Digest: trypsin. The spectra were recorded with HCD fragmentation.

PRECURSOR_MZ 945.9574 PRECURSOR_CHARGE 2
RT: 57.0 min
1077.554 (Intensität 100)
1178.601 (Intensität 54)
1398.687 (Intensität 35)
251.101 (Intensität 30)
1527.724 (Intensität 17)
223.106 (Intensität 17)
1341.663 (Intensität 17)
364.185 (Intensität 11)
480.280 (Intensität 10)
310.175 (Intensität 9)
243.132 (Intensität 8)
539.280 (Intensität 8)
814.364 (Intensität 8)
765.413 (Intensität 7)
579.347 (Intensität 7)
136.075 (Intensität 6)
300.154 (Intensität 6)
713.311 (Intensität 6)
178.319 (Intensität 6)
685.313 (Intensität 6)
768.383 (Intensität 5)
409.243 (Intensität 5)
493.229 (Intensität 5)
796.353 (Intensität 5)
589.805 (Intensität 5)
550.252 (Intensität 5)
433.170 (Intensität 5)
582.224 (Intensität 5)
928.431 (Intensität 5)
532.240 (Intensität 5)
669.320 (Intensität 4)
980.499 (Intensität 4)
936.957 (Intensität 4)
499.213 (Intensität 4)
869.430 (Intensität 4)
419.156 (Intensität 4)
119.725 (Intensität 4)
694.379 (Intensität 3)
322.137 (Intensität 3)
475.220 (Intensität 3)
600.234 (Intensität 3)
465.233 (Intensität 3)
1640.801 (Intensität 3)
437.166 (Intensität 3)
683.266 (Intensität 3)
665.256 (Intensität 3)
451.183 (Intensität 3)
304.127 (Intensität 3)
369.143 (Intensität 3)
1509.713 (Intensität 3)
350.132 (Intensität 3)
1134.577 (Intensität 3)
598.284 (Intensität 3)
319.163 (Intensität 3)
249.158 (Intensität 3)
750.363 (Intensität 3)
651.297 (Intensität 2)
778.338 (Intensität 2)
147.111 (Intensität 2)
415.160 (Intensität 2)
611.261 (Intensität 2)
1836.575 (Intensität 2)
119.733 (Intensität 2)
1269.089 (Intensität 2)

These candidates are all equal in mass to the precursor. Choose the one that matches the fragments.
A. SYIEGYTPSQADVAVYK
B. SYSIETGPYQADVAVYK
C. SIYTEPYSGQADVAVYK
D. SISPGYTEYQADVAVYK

SYIEGYTPSQADVAVYK, listed as A. The b and y ions that match come to 22 for A, 9 for B, 10 for C and 7 for D.

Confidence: almost certain
Fragment ions: 1077.554 y10, 1178.601 y11, 1398.687 y13, 251.101 b2, 1527.724 y14, 223.106 a2, 1341.663 y12, 364.185 b3, 480.280 y4, 310.175 y2, 243.132 internal-IE, 539.280 y10²⁺, 814.364 b7, 765.413 y7, 579.347 y5, 136.075 imm(Y), 300.154 internal-IEG, 713.311 b6, 685.313 a6, 409.243 y3, 493.229 b4, 796.353 b7-H2O, 589.805 y11²⁺, 550.252 b5, 532.240 b5-H2O, 980.499 y9, 936.957 precursor-H2O²⁺, 499.213 internal-PSQAD, 694.379 y6, 322.137 internal-GYT, 475.220 b4-H2O, 465.233 a4, 1640.801 y15, 451.183 internal-EGYT, 304.127 internal-GYT-H2O, 1509.713 y14-H2O, 350.132 internal-EGY, 598.284 internal-PSQADV, 147.111 y1